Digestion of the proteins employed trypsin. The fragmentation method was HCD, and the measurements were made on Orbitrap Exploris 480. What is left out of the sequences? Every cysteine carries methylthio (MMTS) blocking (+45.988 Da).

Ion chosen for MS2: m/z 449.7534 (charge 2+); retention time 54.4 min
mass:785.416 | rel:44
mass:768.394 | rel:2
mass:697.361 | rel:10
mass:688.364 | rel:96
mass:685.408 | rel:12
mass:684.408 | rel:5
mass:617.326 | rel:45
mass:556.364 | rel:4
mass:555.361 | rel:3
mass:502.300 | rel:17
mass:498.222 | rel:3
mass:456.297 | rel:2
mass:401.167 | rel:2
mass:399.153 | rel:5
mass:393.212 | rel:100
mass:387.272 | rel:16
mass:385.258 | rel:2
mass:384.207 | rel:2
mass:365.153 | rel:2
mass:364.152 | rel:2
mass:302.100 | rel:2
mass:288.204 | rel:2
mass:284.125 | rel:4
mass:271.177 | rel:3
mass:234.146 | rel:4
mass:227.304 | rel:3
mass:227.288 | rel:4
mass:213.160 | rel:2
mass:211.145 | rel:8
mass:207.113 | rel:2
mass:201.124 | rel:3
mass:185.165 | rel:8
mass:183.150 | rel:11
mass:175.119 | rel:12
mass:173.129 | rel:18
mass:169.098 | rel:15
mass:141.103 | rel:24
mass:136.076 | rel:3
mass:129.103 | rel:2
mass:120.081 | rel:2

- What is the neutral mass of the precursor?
  In daltons, 897.492, from (m/z − 1.00728) × 2.

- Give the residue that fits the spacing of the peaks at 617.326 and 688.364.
  The gap comes to 71.038. The residue that fits is alanine (A), residue mass 71.037.

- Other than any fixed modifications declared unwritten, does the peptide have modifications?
  Nope.

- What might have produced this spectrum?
  LPADDVLR
Certainty: 0.99

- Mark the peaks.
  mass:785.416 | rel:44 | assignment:y7
mass:768.394 | rel:2 | assignment:y7-17
mass:697.361 | rel:10 | assignment:?
mass:688.364 | rel:96 | assignment:y6
mass:685.408 | rel:12 | assignment:?
mass:684.408 | rel:5 | assignment:?
mass:617.326 | rel:45 | assignment:y5
mass:556.364 | rel:4 | assignment:?
mass:555.361 | rel:3 | assignment:?
mass:502.300 | rel:17 | assignment:y4
mass:498.222 | rel:3 | assignment:int(PADDV)
mass:456.297 | rel:2 | assignment:?
mass:401.167 | rel:2 | assignment:int(ADDV)
mass:399.153 | rel:5 | assignment:int(PADD)
mass:393.212 | rel:100 | assignment:y7^2
mass:387.272 | rel:16 | assignment:y3
mass:385.258 | rel:2 | assignment:?
mass:384.207 | rel:2 | assignment:y7-18^2
mass:365.153 | rel:2 | assignment:?
mass:364.152 | rel:2 | assignment:?
mass:302.100 | rel:2 | assignment:int(ADD)
mass:288.204 | rel:2 | assignment:y2
mass:284.125 | rel:4 | assignment:int(PAD)
mass:271.177 | rel:3 | assignment:y2-17
mass:234.146 | rel:4 | assignment:?
mass:227.304 | rel:3 | assignment:?
mass:227.288 | rel:4 | assignment:?
mass:213.160 | rel:2 | assignment:int(VL)
mass:211.145 | rel:8 | assignment:b2
mass:207.113 | rel:2 | assignment:?
mass:201.124 | rel:3 | assignment:?
mass:185.165 | rel:8 | assignment:int(VL-28)
mass:183.150 | rel:11 | assignment:a2
mass:175.119 | rel:12 | assignment:y1
mass:173.129 | rel:18 | assignment:?
mass:169.098 | rel:15 | assignment:int(PA)
mass:141.103 | rel:24 | assignment:int(PA-28)
mass:136.076 | rel:3 | assignment:?
mass:129.103 | rel:2 | assignment:?
mass:120.081 | rel:2 | assignment:?